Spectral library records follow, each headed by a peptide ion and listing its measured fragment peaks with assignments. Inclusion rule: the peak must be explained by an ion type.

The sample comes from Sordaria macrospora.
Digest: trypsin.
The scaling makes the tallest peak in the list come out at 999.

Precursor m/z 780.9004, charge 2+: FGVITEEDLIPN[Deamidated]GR
mz:120.081 int:90 [imm. F]
mz:175.120 int:66 [y1]
mz:185.091 int:18 [internal-PN[Deamidated]-CO]
mz:187.144 int:16 [internal-IT-CO]
mz:205.097 int:210 [b2]
mz:213.086 int:40 [internal-PN[Deamidated]]
mz:215.138 int:30 [internal-IT]
mz:231.097 int:19 [internal-TE]
mz:232.140 int:599 [y2]
mz:304.165 int:342 [b3]
mz:326.171 int:67 [internal-IPN[Deamidated]]
mz:344.182 int:22 [internal-ITE]
mz:347.167 int:136 [y3]
mz:426.211 int:20 [y4-H2O]
mz:427.197 int:75 [y4-NH3]
mz:444.220 int:999 [y4]
mz:475.164 int:14 [internal-TEED]
mz:557.305 int:33 [y5]
mz:670.384 int:123 [y6]
mz:785.408 int:93 [y7]
mz:914.459 int:129 [y8]
mz:1043.498 int:83 [y9]
mz:1144.551 int:167 [y10]
mz:1257.635 int:28 [y11]
Probability correct: 99%

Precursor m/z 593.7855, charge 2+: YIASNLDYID
mz:86.097 int:999 [imm. L/I]
mz:88.039 int:48 [imm. D]
mz:116.035 int:21 [y1-H2O]
mz:134.045 int:133 [y1]
mz:136.076 int:579 [imm. Y]
mz:202.083 int:22 [internal-SN]
mz:228.134 int:33 [internal-NL]
mz:229.119 int:19 [y2-H2O]
mz:247.129 int:125 [y2]
mz:249.159 int:214 [a2]
mz:251.103 int:21 [internal-DY-CO]
mz:273.119 int:30 [internal-ASN]
mz:277.154 int:123 [b2]
mz:279.098 int:37 [internal-DY]
mz:315.167 int:14 [internal-SNL]
mz:343.162 int:19 [internal-NLD]
mz:348.192 int:39 [b3]
mz:386.205 int:50 [internal-IASN]
mz:392.181 int:32 [y3-H2O]
mz:430.191 int:50 [internal-SNLD]
mz:531.259 int:18 [b5-H2O]
mz:532.241 int:17 [b5-NH3]
mz:549.268 int:35 [b5]
mz:645.321 int:34 [b6-NH3]
mz:662.349 int:44 [b6]
mz:759.365 int:18 [b7-H2O]
mz:760.343 int:37 [b7-NH3]
mz:777.377 int:194 [b7]
mz:940.438 int:23 [b8]
Probability correct: 99%

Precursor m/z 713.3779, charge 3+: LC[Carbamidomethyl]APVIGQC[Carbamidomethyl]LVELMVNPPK
mz:169.097 int:17 [internal-AP]
mz:169.134 int:68 [internal-PV-CO]
mz:185.165 int:26 [internal-VI-CO]
mz:186.087 int:81 [internal-GQ]
mz:197.128 int:66 [internal-PV]
mz:201.123 int:24 [internal-VE-CO]
mz:213.159 int:22 [internal-VI]
mz:215.138 int:19 [internal-EL-CO]
mz:226.155 int:33 [y2-H2O]
mz:229.118 int:48 [internal-VE]
mz:243.134 int:22 [internal-EL]
mz:244.165 int:179 [y2]
mz:246.127 int:69 [a2]
mz:268.166 int:34 [internal-APV]
mz:274.121 int:215 [b2]
mz:299.171 int:27 [internal-IGQ]
mz:310.213 int:65 [internal-PVI]
mz:323.207 int:45 [y3-H2O]
mz:341.217 int:999 [y3]
mz:345.158 int:169 [b3]
mz:346.117 int:68 [internal-GQC[Carbamidomethyl]]
mz:373.192 int:32 [internal-C[Carbamidomethyl]LV]
mz:381.251 int:12 [internal-APVI]
mz:428.195 int:28 [internal-C[Carbamidomethyl]APV]
mz:438.232 int:131 [y4-NH3]
mz:455.260 int:235 [y4]
mz:458.240 int:11 [internal-LMVN]
mz:502.229 int:11 [internal-C[Carbamidomethyl]LVE]
mz:513.285 int:54 [a5]
mz:537.300 int:21 [y5-NH3]
mz:541.280 int:251 [b5]
mz:554.329 int:172 [y5]
mz:626.368 int:53 [a6]
mz:654.364 int:326 [b6]
mz:685.369 int:298 [y6]
mz:711.382 int:43 [b7]
mz:798.452 int:262 [y7]
mz:839.447 int:121 [b8]
mz:909.479 int:95 [y8-H2O]
mz:927.495 int:441 [y8]
mz:999.475 int:243 [b9]
mz:1026.566 int:312 [y9]
mz:1112.548 int:50 [b10]
mz:1139.652 int:62 [y10]
mz:1484.756 int:15 [y13]
mz:1485.750 int:21 [y13 M+1]
mz:1793.950 int:27 [y16]
Probability correct: 99%

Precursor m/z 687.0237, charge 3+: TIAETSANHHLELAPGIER
mz:173.091 int:17 [internal-AE-CO]
mz:175.118 int:48 [y1]
mz:187.144 int:999 [a2]
mz:201.086 int:39 [internal-AE]
mz:215.139 int:266 [b2]
mz:268.166 int:11 [b3-H2O]
mz:286.175 int:68 [b3]
mz:474.264 int:13 [y4]
mz:554.293 int:14 [y5-NH3]
mz:571.317 int:265 [y5]
mz:642.356 int:103 [y6]
mz:728.888 int:14 [y13++]
mz:755.442 int:117 [y7]
mz:772.399 int:19 [y14++]
mz:814.417 int:18 [y15-NH3++]
mz:822.914 int:56 [y15++]
mz:878.947 int:70 [y16-NH3++]
mz:884.486 int:105 [y8]
mz:887.436 int:20 [y16++]
mz:914.465 int:99 [y17-NH3++]
mz:922.966 int:102 [y17++]
mz:997.563 int:180 [y9]
mz:1134.634 int:113 [y10]
mz:1271.685 int:44 [y11]
Probability correct: 99%